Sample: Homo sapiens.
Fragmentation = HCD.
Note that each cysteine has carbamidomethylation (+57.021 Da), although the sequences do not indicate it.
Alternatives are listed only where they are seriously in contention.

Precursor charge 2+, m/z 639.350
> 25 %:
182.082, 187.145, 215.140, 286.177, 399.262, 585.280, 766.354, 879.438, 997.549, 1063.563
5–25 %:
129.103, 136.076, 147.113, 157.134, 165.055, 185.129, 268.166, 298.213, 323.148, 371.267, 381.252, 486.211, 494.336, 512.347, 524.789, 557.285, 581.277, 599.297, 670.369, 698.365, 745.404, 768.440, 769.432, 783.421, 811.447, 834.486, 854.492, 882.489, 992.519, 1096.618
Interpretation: TIAILGAGHYVY
How sure: 99%
Share of listed intensity explained: 73%; Bonds covered: 8 of 11; Stretches of unproven order: T1-I2, G6-G8
Peak assignments: 182.082 (y1) | 581.277 (y4) | 766.354 (y7) | 879.438 (y8) | 992.519 (y9) | 1063.563 (y10) | 215.140 (b2) | 286.177 (b3) | 399.262 (b4) | 512.347 (b5) | 834.486 (b9) | 997.549 (b10) | 1096.618 (b11) | 268.166 (b3-18) | 381.252 (b4-18) | 494.336 (b5-18) | 187.145 (a2) | 371.267 (a4) | 157.134 (internal-IA-28) | 185.129 (internal-IA) | 298.213 (internal-IAI) | 323.148 (internal-GAGH) | 136.076 (Imm-Y)